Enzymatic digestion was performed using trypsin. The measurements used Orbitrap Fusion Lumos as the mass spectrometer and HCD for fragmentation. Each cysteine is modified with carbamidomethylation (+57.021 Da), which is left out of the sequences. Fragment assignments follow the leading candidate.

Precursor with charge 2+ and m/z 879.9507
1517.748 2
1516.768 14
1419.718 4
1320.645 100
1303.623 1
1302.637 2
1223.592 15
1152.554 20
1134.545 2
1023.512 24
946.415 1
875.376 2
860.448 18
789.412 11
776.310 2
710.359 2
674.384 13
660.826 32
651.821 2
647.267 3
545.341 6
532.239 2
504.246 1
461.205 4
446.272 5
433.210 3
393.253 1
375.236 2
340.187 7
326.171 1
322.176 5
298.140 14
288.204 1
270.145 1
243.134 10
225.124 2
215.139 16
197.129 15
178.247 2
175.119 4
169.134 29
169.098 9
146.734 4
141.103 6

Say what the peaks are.
175.119 = y1 | 288.204 = y2 | 375.236 = y3 | 446.272 = y4 | 545.341 = y5 | 674.384 = y6 | 789.412 = y7 | 860.448 = y8 | 1023.512 = y9 | 1152.554 = y10 | 1223.592 = y11 | 1320.645 = y12 | 660.826 = y12^2+ | 1419.718 = y13 | 710.359 = y13^2+ | 1516.768 = y14 | 243.134 = b2 | 340.187 = b3 | 1134.545 = y10-18 | 1302.637 = y12-18 | 1303.623 = y12-17 | 651.821 = y12-18^2+ | 225.124 = b2-18 | 322.176 = b3-18 | 215.139 = a2 | 141.103 = int PA-28 | 169.098 = int PA | 169.134 = int PV-28 | 197.129 = int PV | 298.140 = int PAE | 461.205 = int PAEY | 532.239 = int PAEYA | 647.267 = int PAEYAD

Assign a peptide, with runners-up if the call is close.
EIPVPAEYADEVASLR, 99%